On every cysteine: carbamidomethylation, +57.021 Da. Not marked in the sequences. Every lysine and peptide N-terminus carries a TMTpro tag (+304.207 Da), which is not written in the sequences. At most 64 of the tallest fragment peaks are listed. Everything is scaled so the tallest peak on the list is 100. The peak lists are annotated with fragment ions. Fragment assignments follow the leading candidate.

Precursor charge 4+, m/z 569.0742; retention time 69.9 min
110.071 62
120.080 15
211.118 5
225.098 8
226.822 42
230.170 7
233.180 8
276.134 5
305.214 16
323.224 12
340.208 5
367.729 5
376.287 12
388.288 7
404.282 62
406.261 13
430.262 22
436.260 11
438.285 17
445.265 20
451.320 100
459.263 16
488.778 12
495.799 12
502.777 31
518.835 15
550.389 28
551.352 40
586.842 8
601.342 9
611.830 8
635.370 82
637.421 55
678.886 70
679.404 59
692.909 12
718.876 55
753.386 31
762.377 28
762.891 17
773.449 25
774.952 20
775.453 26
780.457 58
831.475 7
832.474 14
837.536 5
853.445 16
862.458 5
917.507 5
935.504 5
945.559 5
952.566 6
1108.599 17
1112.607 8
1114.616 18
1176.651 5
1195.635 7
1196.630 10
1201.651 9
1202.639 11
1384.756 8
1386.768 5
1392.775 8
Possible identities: unidentified

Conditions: The digesting enzyme was trypsin. Spectrometer: Orbitrap Fusion Lumos.